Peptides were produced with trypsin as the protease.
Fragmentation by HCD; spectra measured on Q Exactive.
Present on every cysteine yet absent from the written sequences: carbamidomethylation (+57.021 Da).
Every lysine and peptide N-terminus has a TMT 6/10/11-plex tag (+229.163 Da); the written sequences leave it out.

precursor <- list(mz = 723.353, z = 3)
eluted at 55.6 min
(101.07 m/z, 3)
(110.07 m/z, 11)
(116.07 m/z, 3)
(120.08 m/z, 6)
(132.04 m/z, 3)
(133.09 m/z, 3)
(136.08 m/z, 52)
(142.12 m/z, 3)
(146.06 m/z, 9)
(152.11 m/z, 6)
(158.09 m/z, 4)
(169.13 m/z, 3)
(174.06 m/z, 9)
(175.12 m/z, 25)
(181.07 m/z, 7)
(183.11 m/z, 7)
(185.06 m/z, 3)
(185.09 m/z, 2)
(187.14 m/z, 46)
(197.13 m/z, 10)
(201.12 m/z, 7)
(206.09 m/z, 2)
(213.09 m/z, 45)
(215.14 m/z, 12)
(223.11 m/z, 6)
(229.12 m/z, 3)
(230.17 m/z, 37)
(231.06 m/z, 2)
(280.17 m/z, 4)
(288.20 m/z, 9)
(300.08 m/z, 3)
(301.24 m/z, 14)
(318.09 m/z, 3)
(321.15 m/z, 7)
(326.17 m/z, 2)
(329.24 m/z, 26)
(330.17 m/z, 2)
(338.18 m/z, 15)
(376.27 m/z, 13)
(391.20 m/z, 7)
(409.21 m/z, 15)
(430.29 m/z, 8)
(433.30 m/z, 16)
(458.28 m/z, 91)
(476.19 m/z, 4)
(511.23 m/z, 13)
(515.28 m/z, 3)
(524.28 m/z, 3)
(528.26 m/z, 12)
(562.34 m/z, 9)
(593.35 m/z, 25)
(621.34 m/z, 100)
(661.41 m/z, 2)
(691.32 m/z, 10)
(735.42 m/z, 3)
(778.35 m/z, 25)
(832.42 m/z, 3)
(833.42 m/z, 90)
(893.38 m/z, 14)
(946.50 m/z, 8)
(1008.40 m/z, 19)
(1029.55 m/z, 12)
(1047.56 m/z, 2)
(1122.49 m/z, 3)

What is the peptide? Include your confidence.
1. VEYPDLTIDDSYW[Trp->Kynurenin]YR (highly likely)

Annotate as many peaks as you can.
mz,ion
136.08,immonium Y
158.09,y1-NH3+
175.12,y1+
185.09,internal PD-CO
187.14,internal LT-CO
197.13,internal LT-H2O
201.12,internal DL-CO
213.09,internal PD
215.14,internal LT
229.12,internal DL
230.17,whole tag
231.06,internal DD
300.08,internal DDS-H2O
301.24,a1+
318.09,internal DDS
321.15,y2-NH3+
326.17,internal PDL
329.24,b1+
330.17,internal DLT
338.18,y2+
430.29,a2+
458.28,b2+
511.23,y3-NH3+
528.26,y3+
593.35,a3+
621.34,b3+
691.32,y4+
778.35,y5+
833.42,b5+
893.38,y6+
946.50,b6+
1008.40,y7+
1029.55,b7-H2O+
1047.56,b7+